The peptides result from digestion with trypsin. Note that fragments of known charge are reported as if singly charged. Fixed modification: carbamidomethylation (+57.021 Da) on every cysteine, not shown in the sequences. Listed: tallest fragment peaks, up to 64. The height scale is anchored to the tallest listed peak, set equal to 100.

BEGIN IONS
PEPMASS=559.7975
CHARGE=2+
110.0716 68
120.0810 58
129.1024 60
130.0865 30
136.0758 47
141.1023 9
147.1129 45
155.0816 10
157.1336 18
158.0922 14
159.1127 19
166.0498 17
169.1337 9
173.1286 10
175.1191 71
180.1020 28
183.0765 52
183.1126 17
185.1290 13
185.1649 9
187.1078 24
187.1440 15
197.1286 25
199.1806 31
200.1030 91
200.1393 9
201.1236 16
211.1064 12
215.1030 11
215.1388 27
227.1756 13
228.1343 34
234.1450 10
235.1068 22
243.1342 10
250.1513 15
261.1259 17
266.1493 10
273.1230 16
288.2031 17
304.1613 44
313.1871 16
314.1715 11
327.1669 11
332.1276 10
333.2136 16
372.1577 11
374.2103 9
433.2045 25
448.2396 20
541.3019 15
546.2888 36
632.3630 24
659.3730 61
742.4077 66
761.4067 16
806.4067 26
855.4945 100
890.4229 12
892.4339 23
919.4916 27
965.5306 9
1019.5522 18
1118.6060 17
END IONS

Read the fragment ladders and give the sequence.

The 2+ precursor ion, m/z 559.7975, has neutral mass 1117.580 Da.

We read the y series from the C-terminus, starting from water plus a proton (19.018):
y1 175.1191: +156.1013 = R
y2 304.1613: +129.0422 = E
y3 433.2045: +129.0432 = E
y4 546.2888: +113.0843 = L/I
y5 659.3730: +113.0842 = L/I
y6 806.4067: +147.0337 = M(+15.99)
y7 919.4916: +113.0849 = L/I
Subtracting the last y ion from MH+: 199.10 = a gap that fits A + Q (order open)

With a proton (1.007) as the starting point, the b ladder from the N-terminus reads:
b2 200.1030: +199.0957 = a gap that fits A + Q (order open)
b3 313.1871: +113.0841 = L/I

What the steps support is (199.0957 Da)LM[Oxidation]LLEER; they leave the rest open. L = Leu or Ile.

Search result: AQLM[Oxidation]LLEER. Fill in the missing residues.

- AQ: calculated 199.096, observed 199.0957
Peptide mass: 1117.580 Da (calculated).

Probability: 0.99
Peaks accounted for:
ion	m/z
y1-NH3	158.0922
y1	175.1191
b2-NH3	183.0765
b2	200.1030
y2	304.1613
b3	313.1871
internal LM[Oxidation]L	374.2103
y3	433.2045
y4	546.2888
y5	659.3730
y6-CH4SO	742.4077
y6	806.4067
y7-CH4SO	855.4945
y7	919.4916